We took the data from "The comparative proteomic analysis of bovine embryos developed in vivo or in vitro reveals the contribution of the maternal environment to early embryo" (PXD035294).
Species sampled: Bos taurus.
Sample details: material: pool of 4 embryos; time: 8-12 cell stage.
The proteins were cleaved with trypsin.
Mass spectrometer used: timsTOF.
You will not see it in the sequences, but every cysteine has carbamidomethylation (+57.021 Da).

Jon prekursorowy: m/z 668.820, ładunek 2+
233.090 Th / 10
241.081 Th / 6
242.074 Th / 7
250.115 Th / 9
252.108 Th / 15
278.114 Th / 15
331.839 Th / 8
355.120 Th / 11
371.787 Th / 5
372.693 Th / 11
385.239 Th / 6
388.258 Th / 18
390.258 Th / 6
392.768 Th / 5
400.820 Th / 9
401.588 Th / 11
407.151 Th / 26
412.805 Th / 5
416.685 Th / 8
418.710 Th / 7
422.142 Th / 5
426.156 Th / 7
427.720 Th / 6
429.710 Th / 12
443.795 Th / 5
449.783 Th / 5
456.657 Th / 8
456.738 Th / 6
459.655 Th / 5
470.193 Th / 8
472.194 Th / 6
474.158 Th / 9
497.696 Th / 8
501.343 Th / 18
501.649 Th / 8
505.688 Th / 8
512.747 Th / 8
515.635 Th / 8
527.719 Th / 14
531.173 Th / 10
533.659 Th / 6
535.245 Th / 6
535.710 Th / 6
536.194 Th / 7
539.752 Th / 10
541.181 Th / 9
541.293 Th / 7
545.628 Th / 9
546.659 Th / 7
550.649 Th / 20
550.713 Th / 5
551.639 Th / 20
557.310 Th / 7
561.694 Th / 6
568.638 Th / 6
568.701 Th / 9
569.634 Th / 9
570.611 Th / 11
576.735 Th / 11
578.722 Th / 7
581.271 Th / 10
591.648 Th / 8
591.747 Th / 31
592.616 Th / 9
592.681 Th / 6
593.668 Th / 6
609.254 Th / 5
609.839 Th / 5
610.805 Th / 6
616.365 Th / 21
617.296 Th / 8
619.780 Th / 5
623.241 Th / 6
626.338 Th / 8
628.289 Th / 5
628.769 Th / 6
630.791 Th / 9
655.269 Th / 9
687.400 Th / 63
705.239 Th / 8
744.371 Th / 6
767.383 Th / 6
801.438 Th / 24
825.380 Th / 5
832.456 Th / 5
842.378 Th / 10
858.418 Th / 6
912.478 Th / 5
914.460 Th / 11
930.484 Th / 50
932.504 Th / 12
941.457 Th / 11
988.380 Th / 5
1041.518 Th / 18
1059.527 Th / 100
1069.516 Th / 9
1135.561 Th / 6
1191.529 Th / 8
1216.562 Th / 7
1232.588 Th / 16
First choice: NYEENADLGLAK
ID confidence: firm
Could also be: -
Molecular formula: C57H89N15O22
Calculated monoisotopic mass: 1335.6307 Da
Share of listed intensity explained: 35%
Cleavages seen: 7 of 11
Protein: [F-actin]-monooxygenase MICAL2 (MICAL2, F1MF74)
Residues: 635-646
Taxon: Bos taurus
Order not shown by the fragments: N1-Y2, G9-K12
Peak identities: 388.258 [y4] | 501.343 [y5] | 616.365 [y6] | 687.400 [y7] | 801.438 [y8] | 930.484 [y9] | 1059.527 [y10] | 278.114 [b2] | 407.151 [b3] | 536.194 [b4] | 912.478 [y9-H2O] | 456.738 [y9-H2O^2+] | 1041.518 [y10-H2O] | 250.115 [a2]